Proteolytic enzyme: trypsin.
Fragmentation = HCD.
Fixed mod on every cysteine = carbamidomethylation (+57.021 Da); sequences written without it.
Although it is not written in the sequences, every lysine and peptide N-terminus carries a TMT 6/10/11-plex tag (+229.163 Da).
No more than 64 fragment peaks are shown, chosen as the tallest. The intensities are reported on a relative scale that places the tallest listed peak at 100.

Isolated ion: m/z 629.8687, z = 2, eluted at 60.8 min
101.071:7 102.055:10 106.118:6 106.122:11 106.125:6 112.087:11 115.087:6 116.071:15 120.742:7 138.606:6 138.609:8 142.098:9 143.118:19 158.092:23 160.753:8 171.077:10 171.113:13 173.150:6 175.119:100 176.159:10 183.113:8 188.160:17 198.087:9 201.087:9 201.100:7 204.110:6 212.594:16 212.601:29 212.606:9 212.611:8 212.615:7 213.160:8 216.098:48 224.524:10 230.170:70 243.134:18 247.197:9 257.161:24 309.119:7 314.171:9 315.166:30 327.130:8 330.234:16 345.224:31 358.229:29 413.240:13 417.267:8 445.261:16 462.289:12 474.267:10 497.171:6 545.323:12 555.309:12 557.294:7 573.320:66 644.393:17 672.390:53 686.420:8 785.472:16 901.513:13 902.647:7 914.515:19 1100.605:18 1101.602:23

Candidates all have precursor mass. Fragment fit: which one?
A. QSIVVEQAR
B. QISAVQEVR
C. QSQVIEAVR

Option C. Per candidate, the matched b and y ions number 4 for A, 3 for B and 11 for C.

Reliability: firm
Explained peaks:
101.071  immonium Q
102.055  immonium E
112.087  immonium R-NH3
143.118  internal-AV-CO
158.092  y1-NH3
171.113  internal-AV
175.119  y1
198.087  internal-SQ-H2O
201.087  internal-EA
213.160  internal-VI
216.098  internal-SQ
230.170  whole tag
243.134  internal-IE
257.161  y2-NH3
314.171  internal-IEA
315.166  internal-SQV
330.234  a1
345.224  y3
358.229  b1
413.240  internal-VIEA
417.267  a2
445.261  b2
474.267  y4
545.323  a3
555.309  b3-H2O
573.320  b3
644.393  a4
672.390  b4
686.420  y6
785.472  b5
901.513  y8
914.515  b6